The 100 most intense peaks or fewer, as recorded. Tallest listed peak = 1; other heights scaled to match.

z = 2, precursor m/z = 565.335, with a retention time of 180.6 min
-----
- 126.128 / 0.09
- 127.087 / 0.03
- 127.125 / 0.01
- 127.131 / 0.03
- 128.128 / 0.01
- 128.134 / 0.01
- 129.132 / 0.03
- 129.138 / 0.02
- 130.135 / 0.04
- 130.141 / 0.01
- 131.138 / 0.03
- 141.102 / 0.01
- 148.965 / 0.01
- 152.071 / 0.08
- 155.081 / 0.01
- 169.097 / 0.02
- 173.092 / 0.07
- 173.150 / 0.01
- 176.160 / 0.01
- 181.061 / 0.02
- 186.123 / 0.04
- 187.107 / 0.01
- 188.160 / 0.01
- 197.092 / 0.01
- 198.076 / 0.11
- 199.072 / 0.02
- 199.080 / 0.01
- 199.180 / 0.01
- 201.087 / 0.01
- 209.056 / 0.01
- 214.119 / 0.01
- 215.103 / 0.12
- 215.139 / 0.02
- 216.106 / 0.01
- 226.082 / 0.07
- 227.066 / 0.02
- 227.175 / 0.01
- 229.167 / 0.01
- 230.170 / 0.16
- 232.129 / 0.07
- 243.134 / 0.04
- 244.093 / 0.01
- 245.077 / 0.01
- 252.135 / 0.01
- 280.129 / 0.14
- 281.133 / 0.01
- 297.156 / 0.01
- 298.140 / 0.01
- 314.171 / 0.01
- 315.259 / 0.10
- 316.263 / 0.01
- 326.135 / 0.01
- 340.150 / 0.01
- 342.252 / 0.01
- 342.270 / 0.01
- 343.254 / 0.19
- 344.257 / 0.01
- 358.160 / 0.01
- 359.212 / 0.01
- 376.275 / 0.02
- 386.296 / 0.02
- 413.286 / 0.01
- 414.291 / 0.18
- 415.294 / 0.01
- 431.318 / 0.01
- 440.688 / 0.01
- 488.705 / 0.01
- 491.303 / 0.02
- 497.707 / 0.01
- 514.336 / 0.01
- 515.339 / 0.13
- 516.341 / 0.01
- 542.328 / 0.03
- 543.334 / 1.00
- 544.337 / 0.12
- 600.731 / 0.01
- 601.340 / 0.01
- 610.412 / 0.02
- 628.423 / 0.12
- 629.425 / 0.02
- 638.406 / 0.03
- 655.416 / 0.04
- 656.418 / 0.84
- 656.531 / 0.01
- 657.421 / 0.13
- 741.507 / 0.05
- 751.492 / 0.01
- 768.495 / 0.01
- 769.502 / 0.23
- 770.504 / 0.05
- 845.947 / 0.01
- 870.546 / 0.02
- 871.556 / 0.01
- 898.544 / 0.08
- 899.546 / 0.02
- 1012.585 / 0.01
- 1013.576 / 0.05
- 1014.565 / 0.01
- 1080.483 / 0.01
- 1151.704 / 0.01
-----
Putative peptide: [TMT6plex]-IAELLENV
Match probability: 99%
Alternative assignments: none
Modifications: a TMT 6/10/11-plex tag on the N-terminus | Elemental formula: C48[13C]4H89N10[15N]O16 | Bonds covered: 7 of 7 | Source protein: Ubiquitin carboxyl-terminal hydrolase 10 (USP10, Q14694) | Protein positions: 396-403 | Species: Homo sapiens | Neutral mass: 1128.655 Da | Cleavage: one end was not made by the enzyme | Order not shown by the fragments: none
Explained peaks: 232.13 is y(2) | 343.25 is b(1) | 414.29 is b(2) | 543.33 is b(3) | 656.42 is b(4) | 769.50 is b(5) | 898.54 is b(6) | 1012.59 is b(7) | 214.12 is y(2)-H2O | 215.10 is y(2)-NH3 | 638.41 is b(4)-H2O | 751.49 is b(5)-H2O | 315.26 is a(1) | 386.30 is a(2) | 515.34 is a(3) | 628.42 is a(4) | 741.51 is a(5) | 870.55 is a(6) | 173.09 is int. AE-CO | 199.18 is int. LL-CO | 201.09 is int. AE | 215.14 is int. EL-CO | 226.08 is int. EN-H2O | 227.18 is int. LL | 243.13 is int. EL | 244.09 is int. EN | 314.17 is int. AEL | 230.17 is cleaved tag | 126.13 is tag reporter | 127.13 is tag reporter | 127.13 is tag reporter | 128.13 is tag reporter | 128.13 is tag reporter | 129.13 is tag reporter | 129.14 is tag reporter | 130.14 is tag reporter | 130.14 is tag reporter | 131.14 is tag reporter | 216.11 is y(2)-NH3 13C | 316.26 is a(1) 13C | 344.26 is b(1) 13C | 415.29 is b(2) 13C | 516.34 is a(3) 13C | 544.34 is b(3) 13C | 629.43 is a(4) 13C | 657.42 is b(4) 13C | 770.50 is b(5) 13C | 871.56 is a(6) 13C | 899.55 is b(6) 13C

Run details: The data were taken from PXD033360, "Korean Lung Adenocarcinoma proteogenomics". Species of origin: Homo sapiens. Sample details: material: lung tissue; clinical group: never-smoker lung adenocarcinoma without EGFR or ALK alteration; extract: tryptic peptides, high-pH reversed-phase fraction, global proteome; fraction: 18. The protease here was trypsin. How were the spectra acquired? On Q Exactive, using HCD.